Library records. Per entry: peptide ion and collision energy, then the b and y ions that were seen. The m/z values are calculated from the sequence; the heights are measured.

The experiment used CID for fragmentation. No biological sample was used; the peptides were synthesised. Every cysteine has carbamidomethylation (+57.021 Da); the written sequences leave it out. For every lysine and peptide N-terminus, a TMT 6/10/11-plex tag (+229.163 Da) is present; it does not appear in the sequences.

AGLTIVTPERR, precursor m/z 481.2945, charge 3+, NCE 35
166.114 100 y(2)^2
175.119 31 y(1)
230.635 4 y(3)^2
279.161 44 y(4)^2
301.207 2 b(1)
329.685 35 y(5)^2
331.220 9 y(2)
358.229 2 b(2)
379.219 26 y(6)^2
435.761 8 y(7)^2
460.263 8 y(3)
471.313 13 b(3)
542.827 3 y(9)^2
557.315 84 y(4)
571.338 11 y(10)^2
572.361 63 b(4)
634.382 71 b(10)^2
658.363 38 y(5)
685.445 92 b(5)
757.432 10 y(6)
784.513 33 b(6)
885.561 15 b(7)
1111.656 47 b(9)

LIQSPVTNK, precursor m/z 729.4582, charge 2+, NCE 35
343.254 53 b(1)
376.276 21 y(1)
456.338 54 b(2)
490.319 11 y(2)
558.335 4 y(8)^2
584.397 65 b(3)
591.366 36 y(3)
671.429 78 b(4)
690.435 11 y(4)
768.482 1 b(5)
787.488 100 y(5)
867.550 15 b(6)
874.520 73 y(6)
968.598 9 b(7)
1002.578 50 y(7)
1082.641 14 b(8)
1115.662 72 y(8)

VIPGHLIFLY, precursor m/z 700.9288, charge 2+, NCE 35
295.165 2 y(2)
329.239 4 b(1)
367.232 13 b(5)^2
423.774 26 b(6)^2
431.745 1 y(7)^2
442.234 10 y(3)
480.271 37 y(8)^2
536.813 9 y(9)^2
539.375 7 b(3)
553.850 67 b(8)^2
555.318 4 y(4)
596.397 20 b(4)
610.392 100 b(9)^2
668.402 13 y(5)
733.456 4 b(5)
846.540 7 b(6)
862.482 2 y(7)
959.535 11 y(8)
1072.619 3 y(9)
1106.692 3 b(8)
1219.776 2 b(9)

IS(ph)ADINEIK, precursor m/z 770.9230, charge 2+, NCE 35
343.254 25 b(1)
376.276 51 y(1)
489.360 48 y(2)
510.253 11 b(2)
581.290 10 b(3)
599.800 16 y(8)^2
618.402 16 y(3)
696.317 44 b(4)
732.445 50 y(4)
809.401 20 b(5)
845.529 100 y(5)
923.444 9 b(6)
960.556 38 y(6)
1031.593 86 y(7)
1052.486 24 b(7)
1165.570 28 b(8)
1198.592 7 y(8)

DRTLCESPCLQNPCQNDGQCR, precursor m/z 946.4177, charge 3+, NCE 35
345.197 5 b(1)
501.298 4 b(2)
502.755 9 b(6)^2
520.230 38 y(4)
546.271 4 b(7)^2
567.724 11 y(9)^2
624.746 2 y(10)^2
635.257 9 y(5)
674.813 20 b(9)^2
688.775 4 y(11)^2
715.430 2 b(4)
731.355 18 b(10)^2
749.299 13 y(6)
795.384 45 b(11)^2
852.406 100 b(12)^2
873.859 33 y(14)^2
875.461 22 b(5)
877.358 11 y(7)
900.932 27 b(13)^2
917.375 15 y(15)^2
980.947 4 b(14)^2
981.896 2 y(16)^2
1004.503 9 b(6)
1037.389 7 y(8)
1044.977 4 b(15)^2
1091.535 16 b(7)
1101.998 9 b(16)^2
1118.453 4 y(18)^2
1134.442 56 y(9)
1159.512 78 b(17)^2
1188.022 2 b(18)^2
1188.588 4 b(8)
1247.028 15 y(20)^2
1248.484 20 y(10)
1252.052 4 b(19)^2
1332.067 9 b(20)^2
1376.543 7 y(11)
1461.703 7 b(10)
1489.627 4 y(12)
1589.761 7 b(11)
1703.804 9 b(12)
1833.743 5 y(15)

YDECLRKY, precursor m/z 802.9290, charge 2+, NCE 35
393.234 12 b(1)
404.766 2 y(4)^2
484.781 11 y(5)^2
508.260 75 b(2)
533.763 7 b(6)^2
539.339 26 y(2)
549.302 100 y(6)^2
606.816 12 y(7)^2
637.303 22 b(3)
695.440 9 y(3)
712.392 44 b(7)^2
797.334 1 b(4)
808.524 4 y(4)
910.418 7 b(5)
968.555 20 y(5)
1066.519 18 b(6)
1097.598 63 y(6)
1212.624 15 y(7)

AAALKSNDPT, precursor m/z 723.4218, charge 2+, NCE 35
457.315 1 b(5)^2
557.853 1 b(7)^2
615.366 100 b(8)^2
663.893 2 b(9)^2
1074.599 1 y(8)

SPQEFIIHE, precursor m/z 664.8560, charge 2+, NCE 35
285.119 34 y(2)
317.202 4 b(1)
398.203 13 y(3)
511.287 4 y(4)
542.314 3 b(3)
591.329 35 b(8)^2
658.356 2 y(5)
671.356 14 b(4)
818.425 25 b(5)
931.509 58 b(6)
1012.510 4 y(8)
1044.593 100 b(7)

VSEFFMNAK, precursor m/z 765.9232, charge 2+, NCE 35
329.239 36 b(1)
376.276 49 y(1)
416.271 21 b(2)
447.313 23 y(2)
545.313 69 b(3)
561.356 42 y(3)
601.807 3 y(8)^2
692.396 100 y(4)
839.465 97 y(5)
970.491 28 b(6)
986.533 64 y(6)
1084.533 28 b(7)
1115.576 19 y(7)
1155.571 25 b(8)
1202.608 90 y(8)

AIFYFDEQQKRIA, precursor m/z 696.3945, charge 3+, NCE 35
301.207 11 b(1)
359.240 4 y(3)
414.291 13 b(2)
422.782 2 y(5)^2
486.811 34 y(6)^2
551.333 100 y(7)^2
561.360 18 b(3)
608.846 8 y(8)^2
682.380 18 y(9)^2
716.498 3 y(4)
724.423 19 b(4)
763.912 10 y(10)^2
837.446 25 y(11)^2
844.557 4 y(5)
864.972 11 b(10)^2
871.492 16 b(5)
893.988 29 y(12)^2
943.022 4 b(11)^2
972.615 2 y(6)
986.518 62 b(6)
1101.658 3 y(7)
1115.561 10 b(7)
1216.685 2 y(8)
1363.753 1 y(9)
1371.678 1 b(9)